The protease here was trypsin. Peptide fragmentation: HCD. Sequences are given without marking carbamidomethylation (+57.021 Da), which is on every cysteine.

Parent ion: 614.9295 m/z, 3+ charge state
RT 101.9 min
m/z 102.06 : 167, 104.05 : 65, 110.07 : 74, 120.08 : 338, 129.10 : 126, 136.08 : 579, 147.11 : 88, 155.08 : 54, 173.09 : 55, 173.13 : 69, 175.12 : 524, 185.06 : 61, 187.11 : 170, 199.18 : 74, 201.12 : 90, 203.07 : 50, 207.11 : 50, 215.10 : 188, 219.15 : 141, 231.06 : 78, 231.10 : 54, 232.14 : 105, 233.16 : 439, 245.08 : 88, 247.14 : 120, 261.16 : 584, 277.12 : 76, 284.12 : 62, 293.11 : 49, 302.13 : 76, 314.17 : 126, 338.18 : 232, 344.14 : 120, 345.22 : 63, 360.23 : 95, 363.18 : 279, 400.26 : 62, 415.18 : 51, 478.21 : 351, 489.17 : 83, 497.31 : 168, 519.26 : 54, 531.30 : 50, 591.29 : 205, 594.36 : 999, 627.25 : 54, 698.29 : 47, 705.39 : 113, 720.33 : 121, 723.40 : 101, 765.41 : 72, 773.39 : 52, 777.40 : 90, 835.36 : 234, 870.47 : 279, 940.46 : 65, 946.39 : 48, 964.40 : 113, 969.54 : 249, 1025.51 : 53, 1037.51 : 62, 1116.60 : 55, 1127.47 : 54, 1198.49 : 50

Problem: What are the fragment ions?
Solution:
- y1 +R, 175.12
- y2 +G, 232.14
- y3 +M, 363.18
- y4 +D, 478.21
- y5 +L, 591.29
- y6 +E, 720.33
- y7 +D, 835.36
- y8 +E, 964.40
- y9 +Y, 1127.47
- y10 +A, 1198.49
- b2 +DD, 231.06
- b3 +I, 344.14
- b4 +A, 415.18
- y4-NH3^2, 231.10
- y8-H2O, 946.39
- b7-H2O, 698.29
- a2, 203.07
- internal ATE-H2O, 284.12
- internal ATE, 302.13
- Imm-E, 102.06
- Imm-M, 104.05
- Imm-Y, 136.08

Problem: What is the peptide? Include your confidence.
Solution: DDIATEAYEDELDMGR
Confidence: confident
Looks chimeric with: IFVFEPPPGVK/2 at m/z 615.35, with y1 147.11, b2 261.16, b3 360.23, y4 400.26, y5 497.31, y6 594.36, y7 723.40, y8 870.47, y9 969.54, y10 1116.60